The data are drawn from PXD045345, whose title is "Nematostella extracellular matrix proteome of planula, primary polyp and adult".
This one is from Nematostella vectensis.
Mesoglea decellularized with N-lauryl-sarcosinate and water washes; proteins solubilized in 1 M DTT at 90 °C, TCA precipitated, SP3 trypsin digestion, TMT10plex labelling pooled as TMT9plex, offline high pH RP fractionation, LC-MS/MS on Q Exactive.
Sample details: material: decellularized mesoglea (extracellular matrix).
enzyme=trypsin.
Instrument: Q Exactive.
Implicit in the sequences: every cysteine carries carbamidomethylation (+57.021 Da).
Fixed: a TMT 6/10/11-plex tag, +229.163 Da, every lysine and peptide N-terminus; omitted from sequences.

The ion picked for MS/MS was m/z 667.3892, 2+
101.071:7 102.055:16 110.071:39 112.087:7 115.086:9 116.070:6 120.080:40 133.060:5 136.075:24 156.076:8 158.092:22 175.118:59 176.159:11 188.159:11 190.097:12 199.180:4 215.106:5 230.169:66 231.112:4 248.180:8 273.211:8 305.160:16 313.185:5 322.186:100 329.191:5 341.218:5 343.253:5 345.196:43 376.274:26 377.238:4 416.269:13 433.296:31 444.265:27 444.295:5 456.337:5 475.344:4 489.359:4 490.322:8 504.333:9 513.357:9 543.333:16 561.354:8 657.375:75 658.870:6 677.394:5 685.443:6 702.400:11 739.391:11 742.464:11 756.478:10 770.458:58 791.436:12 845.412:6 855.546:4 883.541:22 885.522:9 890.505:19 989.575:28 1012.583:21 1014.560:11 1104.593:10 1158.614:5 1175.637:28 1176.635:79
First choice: DVVNLIEFR
How sure: 0.99
Molecular formula: C58[13C]4H101N14[15N]O17
Mass error: +2.6 ppm
Explained intensity: 60%
Bonds covered: 8 of 8
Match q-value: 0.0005
Taxon: Nematostella vectensis
Precursor neutral mass: 1332.764 Da
Residues whose order the peaks leave open: none
Peaks accounted for: 322.186 y2+ | 657.375 b4+ | 230.169 whole tag | 175.118 y1+ | 770.458 b5+ | 345.196 b1+ | 120.080 immonium F | 989.575 y8+ | 444.265 b2+ | 883.541 b6+ | 158.092 y1-NH3+ | 1012.583 b7+ | 890.505 y7+ | 102.055 immonium E | 305.160 y2-NH3+ | 543.333 b3+ | 416.269 a2+ | 791.436 y6+ | 742.464 a5+ | 112.087 immonium R-NH3 | 658.870 precursor-NH3++ | 341.218 int. NLI | 677.394 y5+ | 313.185 int. VVN | 855.546 a6+